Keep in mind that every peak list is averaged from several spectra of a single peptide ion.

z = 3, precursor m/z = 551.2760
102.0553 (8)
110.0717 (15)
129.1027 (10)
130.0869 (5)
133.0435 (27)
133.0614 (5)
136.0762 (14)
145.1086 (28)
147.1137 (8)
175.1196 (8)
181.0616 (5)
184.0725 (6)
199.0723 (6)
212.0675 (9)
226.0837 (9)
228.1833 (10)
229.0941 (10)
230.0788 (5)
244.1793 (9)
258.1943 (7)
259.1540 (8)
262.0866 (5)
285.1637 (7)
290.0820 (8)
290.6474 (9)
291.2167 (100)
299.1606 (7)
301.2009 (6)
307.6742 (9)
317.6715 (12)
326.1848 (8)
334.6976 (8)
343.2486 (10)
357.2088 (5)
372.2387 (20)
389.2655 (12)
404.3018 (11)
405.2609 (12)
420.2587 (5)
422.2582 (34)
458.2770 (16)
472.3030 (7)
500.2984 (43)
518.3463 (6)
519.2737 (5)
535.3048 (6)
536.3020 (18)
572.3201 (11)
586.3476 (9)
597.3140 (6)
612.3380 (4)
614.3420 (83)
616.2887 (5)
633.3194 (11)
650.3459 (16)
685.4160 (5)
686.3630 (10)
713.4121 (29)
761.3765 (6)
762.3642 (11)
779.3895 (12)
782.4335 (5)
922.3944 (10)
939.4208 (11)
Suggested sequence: [+144.1021]-LNQNVC[+57.0215]ENNMK[+144.1021]
Confidence in the match: 0.99
Runners-up: none
Mods: an iTRAQ 4-plex tag on the N-terminus, carbamidomethylation on C6 and an iTRAQ 4-plex tag on K11
Cleavages seen: 10 of 10
Residues whose order the peaks leave open: none
Peak assignments:
* 102.0553 = immonium E
* 133.0435 = immonium C(cam)
* 145.1086 = tag ion
* 229.0941 = internal NN
* 258.1943 = b1
* 262.0866 = internal C[+57.0215]E-CO
* 290.0820 = internal C[+57.0215]E
* 291.2167 = y1
* 372.2387 = b2
* 422.2582 = y2
* 472.3030 = a3
* 500.2984 = b3
* 519.2737 = y3-NH3
* 536.3020 = y3
* 586.3476 = a4
* 597.3140 = b4-NH3
* 614.3420 = b4
* 633.3194 = y4-NH3
* 650.3459 = y4
* 685.4160 = a5
* 713.4121 = b5
* 761.3765 = y5-H2O
* 762.3642 = y5-NH3
* 779.3895 = y5
* 922.3944 = y6-NH3
* 939.4208 = y6

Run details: organism=Plasmodium falciparum. Fragmentation by HCD.